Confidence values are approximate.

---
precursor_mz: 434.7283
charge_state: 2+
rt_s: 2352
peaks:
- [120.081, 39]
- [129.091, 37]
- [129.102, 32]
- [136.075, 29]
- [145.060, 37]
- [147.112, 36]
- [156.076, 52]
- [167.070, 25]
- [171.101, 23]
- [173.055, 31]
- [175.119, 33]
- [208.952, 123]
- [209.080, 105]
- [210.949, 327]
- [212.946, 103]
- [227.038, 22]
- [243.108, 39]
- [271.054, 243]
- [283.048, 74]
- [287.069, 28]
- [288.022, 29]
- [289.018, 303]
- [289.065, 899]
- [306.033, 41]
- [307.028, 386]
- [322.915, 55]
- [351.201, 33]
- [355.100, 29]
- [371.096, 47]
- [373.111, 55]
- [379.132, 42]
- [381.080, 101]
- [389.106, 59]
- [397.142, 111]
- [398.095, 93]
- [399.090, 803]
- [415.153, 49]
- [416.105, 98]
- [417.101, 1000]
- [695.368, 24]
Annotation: none made
Candidates: not identified
Neutral mass: 867.442 Da

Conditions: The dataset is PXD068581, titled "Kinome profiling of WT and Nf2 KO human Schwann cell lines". The sample material stems from Homo sapiens. The sample: strain: hTERT ipn02.3 2lambda Schwann cell line; material: cultured Schwann cells; genotype: NF2 knockout; clone: NF2 knockout clone 3; medium: DMEM with 10% fetal bovine serum; extract: multiplexed kinase inhibitor bead (MIB) enrichment. Enzymatic digestion was performed using trypsin. The peptide ions were fragmented by HCD; the mass spectrometer was Q Exactive HF.